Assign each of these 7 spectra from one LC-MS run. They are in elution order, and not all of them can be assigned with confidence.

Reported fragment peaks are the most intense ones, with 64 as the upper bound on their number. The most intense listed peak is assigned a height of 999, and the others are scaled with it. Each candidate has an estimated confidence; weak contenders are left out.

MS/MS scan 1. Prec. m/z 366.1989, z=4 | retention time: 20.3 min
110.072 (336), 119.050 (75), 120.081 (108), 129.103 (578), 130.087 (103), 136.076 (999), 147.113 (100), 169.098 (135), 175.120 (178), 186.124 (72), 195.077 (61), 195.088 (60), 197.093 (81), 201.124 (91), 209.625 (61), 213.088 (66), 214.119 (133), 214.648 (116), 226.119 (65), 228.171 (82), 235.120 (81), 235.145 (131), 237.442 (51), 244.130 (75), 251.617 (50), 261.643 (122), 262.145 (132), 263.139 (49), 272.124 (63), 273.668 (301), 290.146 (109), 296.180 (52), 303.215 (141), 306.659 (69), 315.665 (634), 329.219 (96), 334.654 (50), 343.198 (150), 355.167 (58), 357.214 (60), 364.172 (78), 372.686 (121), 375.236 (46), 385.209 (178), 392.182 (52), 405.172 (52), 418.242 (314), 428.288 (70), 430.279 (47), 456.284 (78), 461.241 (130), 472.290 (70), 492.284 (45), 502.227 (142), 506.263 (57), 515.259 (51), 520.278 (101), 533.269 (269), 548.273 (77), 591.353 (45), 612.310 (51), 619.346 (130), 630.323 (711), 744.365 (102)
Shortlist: unknown
Precursor neutral mass: 1460.766 Da

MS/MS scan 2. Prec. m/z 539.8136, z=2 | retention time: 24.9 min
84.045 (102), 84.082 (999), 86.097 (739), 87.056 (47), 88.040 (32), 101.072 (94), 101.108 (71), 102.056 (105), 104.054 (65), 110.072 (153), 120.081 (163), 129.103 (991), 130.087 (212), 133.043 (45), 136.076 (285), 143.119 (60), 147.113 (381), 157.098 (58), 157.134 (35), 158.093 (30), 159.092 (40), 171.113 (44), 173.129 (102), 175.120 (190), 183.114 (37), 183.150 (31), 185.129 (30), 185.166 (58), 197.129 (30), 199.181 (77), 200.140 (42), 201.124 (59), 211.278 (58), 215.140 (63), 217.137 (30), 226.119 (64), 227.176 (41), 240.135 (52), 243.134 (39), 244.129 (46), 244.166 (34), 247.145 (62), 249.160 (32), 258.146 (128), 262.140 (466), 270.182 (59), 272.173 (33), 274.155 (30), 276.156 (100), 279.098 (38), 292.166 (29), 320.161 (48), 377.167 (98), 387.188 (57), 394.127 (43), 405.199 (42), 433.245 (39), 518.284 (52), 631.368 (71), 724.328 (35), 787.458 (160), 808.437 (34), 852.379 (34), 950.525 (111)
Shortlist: unassigned
Precursor neutral mass: 1077.613 Da

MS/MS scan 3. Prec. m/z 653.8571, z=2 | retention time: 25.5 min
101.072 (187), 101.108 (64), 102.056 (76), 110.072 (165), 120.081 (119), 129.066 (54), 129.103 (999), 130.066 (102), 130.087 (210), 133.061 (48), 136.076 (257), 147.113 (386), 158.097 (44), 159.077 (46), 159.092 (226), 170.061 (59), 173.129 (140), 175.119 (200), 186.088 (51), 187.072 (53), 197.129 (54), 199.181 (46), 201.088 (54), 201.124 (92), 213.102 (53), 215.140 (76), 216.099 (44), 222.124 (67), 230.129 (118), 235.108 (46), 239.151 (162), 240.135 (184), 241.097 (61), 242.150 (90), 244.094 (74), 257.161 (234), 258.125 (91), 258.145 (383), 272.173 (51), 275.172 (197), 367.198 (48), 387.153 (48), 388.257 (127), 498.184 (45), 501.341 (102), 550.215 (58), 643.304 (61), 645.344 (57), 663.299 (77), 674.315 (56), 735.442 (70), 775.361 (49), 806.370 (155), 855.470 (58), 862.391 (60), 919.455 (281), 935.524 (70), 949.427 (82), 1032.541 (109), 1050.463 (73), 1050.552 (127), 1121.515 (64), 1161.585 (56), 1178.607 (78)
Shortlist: no peptide assigned
Precursor neutral mass: 1305.700 Da

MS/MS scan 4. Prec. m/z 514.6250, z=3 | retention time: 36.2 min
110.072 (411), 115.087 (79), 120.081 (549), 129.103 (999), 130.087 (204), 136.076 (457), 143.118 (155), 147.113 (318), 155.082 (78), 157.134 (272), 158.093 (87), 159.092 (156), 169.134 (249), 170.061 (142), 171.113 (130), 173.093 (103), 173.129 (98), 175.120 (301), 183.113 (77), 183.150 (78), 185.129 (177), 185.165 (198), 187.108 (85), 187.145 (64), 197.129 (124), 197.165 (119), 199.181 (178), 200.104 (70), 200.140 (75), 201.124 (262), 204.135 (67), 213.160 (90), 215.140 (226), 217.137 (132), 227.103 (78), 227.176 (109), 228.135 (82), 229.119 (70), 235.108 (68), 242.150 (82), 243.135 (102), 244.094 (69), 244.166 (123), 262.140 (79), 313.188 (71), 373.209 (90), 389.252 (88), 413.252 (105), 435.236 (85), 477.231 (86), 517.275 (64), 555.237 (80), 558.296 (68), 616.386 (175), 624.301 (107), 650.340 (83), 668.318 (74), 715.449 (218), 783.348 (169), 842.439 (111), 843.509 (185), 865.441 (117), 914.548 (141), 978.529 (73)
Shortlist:
  KLPSHLLQFSQDK as its M+1 isotope, high
Intensity explained: 32%; Precursor neutral mass: 1540.853 Da (M+1 peak); Residues whose order the peaks leave open: K1-L2, P3-S4, L7-Q8, S10-Q11
Peak assignments:
110.072 → imm(H)
120.081 → imm(F)
129.103 → y1-H2O
130.087 → y1-NH3
147.113 → y1
262.140 → y2
435.236 → internal LPSH
477.231 → y4
558.296 → y9++
624.301 → y5
650.340 → y11++
865.441 → y7
978.529 → y8

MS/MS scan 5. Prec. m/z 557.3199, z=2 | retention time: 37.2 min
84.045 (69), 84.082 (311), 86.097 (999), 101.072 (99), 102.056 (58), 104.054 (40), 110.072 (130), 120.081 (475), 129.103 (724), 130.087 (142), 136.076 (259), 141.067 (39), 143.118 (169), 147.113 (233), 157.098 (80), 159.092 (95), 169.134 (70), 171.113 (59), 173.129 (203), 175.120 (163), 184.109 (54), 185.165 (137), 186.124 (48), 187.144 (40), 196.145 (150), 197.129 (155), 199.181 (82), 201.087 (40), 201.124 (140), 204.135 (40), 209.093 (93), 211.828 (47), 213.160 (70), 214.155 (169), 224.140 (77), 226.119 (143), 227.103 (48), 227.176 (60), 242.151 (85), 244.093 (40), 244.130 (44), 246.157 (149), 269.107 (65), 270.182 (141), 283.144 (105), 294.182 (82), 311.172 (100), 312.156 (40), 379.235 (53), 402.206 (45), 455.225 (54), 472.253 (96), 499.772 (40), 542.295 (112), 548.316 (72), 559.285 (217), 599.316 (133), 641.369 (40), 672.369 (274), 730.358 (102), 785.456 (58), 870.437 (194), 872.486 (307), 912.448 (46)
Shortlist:
  GVLLMGPPGSGK as its M+1 isotope, medium
Precursor neutral mass: 1112.625 Da (M+1 peak)
Peak assignments:
84.082 → imm(K-NH3)
86.097 → imm(L/I)
104.054 → imm(M)
129.103 → a2
130.087 → y1-NH3
147.113 → y1
157.098 → b2
186.124 → y2-H2O
204.135 → y2
270.182 → b3
542.295 → y6
599.316 → y7
730.358 → y8

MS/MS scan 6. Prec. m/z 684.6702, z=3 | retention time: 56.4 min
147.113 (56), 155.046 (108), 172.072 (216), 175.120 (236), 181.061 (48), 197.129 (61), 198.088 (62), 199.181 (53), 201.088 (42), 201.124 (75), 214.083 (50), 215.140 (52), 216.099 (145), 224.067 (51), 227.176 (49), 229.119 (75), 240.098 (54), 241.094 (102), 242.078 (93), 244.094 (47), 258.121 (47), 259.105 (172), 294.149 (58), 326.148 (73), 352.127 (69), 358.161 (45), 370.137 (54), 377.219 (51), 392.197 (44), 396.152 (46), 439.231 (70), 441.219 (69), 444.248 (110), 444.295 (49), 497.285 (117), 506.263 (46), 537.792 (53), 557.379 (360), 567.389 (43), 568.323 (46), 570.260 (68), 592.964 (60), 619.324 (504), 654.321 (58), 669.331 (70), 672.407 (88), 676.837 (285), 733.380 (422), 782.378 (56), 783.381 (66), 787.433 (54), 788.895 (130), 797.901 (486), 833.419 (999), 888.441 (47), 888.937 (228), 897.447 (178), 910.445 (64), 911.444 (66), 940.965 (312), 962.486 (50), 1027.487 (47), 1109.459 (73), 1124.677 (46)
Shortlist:
  TSHLSQQELEDLVEFM(+15.99)K as its M+2 isotope, fairly high
Intensity explained: 12%; Precursor neutral mass: 2050.989 Da (M+2 peak); Residues whose order the peaks leave open: T1-H3, S5-Q6, E8-E10, D11-L12
Peak assignments:
147.113 → y1
294.149 → y2
326.148 → b3
377.219 → y3-CH4SO
439.231 → b4
441.219 → y3
506.263 → y4-CH4SO
570.260 → y4
654.321 → b6
669.331 → y5
782.378 → b7
783.381 → b7 isotope
897.447 → y7
962.486 → y8-CH4SO

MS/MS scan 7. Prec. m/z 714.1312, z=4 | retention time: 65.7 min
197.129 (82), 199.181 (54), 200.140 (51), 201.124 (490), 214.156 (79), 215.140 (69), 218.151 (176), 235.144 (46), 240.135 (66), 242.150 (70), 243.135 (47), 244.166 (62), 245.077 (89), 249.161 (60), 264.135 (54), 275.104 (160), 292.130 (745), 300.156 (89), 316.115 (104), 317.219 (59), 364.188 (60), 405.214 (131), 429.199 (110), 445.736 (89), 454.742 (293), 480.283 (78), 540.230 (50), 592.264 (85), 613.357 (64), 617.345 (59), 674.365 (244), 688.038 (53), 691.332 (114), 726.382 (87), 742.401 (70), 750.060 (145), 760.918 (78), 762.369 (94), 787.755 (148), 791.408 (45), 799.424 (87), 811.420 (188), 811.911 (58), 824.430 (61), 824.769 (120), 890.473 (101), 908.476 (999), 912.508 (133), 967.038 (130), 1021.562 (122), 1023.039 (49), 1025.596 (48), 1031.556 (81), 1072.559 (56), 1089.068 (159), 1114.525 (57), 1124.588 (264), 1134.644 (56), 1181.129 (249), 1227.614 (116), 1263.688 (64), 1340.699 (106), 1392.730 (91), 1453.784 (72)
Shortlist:
  TVYQLADELGLEKEELLPHGHYVAK as its M+1 isotope, high
Intensity explained: 76%; Precursor neutral mass: 2852.496 Da (M+1 peak); Residues whose order the peaks leave open: T1-V2, L9-E12, A24-K25
Peak assignments:
200.140 → y2-H2O
201.124 → b2
214.156 → internal QL-CO
215.140 → internal EL-CO
218.151 → y2
242.150 → internal QL
243.135 → internal EL
245.077 → internal DE
264.135 → internal YQ-CO
292.130 → internal YQ
300.156 → internal LAD
316.115 → internal ADE
317.219 → y3
364.188 → b3
405.214 → internal YQL
429.199 → internal LADE
454.742 → y8++
480.283 → y4
592.264 → internal PHGHY
617.345 → y5
674.365 → y6
688.038 → y18+++
691.332 → internal PHGHYV
726.382 → y19+++
750.060 → y20+++
760.918 → y13++
787.755 → y21+++
811.420 → y7
908.476 → y8
967.038 → y17++
1021.562 → y9
1023.039 → y18-NH3++
1031.556 → y18++
1089.068 → y19++
1124.588 → y20++
1134.644 → y10
1181.129 → y21++
1263.688 → y11
1392.730 → y12

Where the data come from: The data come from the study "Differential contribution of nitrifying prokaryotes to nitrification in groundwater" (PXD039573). Conditions of this sample: material: groundwater filter biomass (0.2 µm); setting: karstic carbonate rock aquifer groundwater; extract: phenol-chloroform protein extract, in-gel tryptic digest. For digestion, trypsin was used. Measured on Q Exactive HF (HCD).